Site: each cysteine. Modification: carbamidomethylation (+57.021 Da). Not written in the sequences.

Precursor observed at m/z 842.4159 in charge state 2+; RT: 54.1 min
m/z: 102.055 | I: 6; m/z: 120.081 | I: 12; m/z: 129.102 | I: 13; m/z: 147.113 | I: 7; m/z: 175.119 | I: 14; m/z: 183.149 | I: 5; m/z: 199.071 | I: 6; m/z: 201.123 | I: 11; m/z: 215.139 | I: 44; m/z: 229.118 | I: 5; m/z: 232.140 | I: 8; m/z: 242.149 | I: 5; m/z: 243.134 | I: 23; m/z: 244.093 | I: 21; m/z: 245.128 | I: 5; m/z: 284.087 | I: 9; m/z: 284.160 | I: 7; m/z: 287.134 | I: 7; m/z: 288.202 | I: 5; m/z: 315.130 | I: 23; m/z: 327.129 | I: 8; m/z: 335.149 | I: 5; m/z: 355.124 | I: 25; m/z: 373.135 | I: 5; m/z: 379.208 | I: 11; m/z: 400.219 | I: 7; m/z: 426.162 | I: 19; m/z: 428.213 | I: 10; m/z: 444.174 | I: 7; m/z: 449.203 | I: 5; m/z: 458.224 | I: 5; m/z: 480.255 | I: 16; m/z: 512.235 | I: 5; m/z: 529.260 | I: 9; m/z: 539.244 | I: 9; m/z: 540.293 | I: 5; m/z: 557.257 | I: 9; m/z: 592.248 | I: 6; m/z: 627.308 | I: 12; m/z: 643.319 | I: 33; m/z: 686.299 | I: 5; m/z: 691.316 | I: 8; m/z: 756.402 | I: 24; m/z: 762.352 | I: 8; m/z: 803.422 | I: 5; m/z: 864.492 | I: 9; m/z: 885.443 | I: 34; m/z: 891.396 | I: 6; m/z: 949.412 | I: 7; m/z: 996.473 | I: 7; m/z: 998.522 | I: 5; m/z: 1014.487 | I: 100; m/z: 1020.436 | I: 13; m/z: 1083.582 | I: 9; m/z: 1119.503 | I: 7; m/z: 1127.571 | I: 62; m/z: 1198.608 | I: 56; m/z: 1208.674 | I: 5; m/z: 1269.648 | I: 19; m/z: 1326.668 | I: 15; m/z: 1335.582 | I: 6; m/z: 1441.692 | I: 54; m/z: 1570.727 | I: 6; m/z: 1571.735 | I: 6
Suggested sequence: IEN[+0.9840]GAAIEEIYTFGR
Match confidence: confident
Other possibilities: none
Modified residues: deamidation on N3
Calculated monoisotopic mass: 1682.8152 Da
Mass error: +1.2 ppm
Source protein: Serine/threonine-protein kinase 33 (STK33, Q9BYT3)
Measured neutral mass: 1682.817 Da
Assignments: 1014.487: y8, 1127.571: y9, 1198.608: y10, 1441.692: y13, 215.139: a2, 885.443: y7, 643.319: y5, 756.402: y6, 243.134: b2, 315.130: N[+0.9840]GAA internal, 244.093: N[+0.9840]GA internal, 1269.648: y11, 480.255: y4, 1326.668: y12, 175.119: y1, 120.081: immonium F, 379.208: y3, 529.260: a6, 539.244: b6-18, 557.257: b6, 232.140: y2, 996.473: y8-18, 1571.735: y14 iso1, 102.055: immonium E, 1570.727: y14, 373.135: EN[+0.9840]GA internal

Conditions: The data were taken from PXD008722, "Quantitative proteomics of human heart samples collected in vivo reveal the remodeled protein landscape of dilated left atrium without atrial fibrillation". Species of origin: Homo sapiens. Experimental condition: material: right atrium biopsy; clinical group: mitral valve regurgitation; fraction: 9. Enzymatic digestion was performed using trypsin. Spectra were recorded on Q Exactive using HCD fragmentation.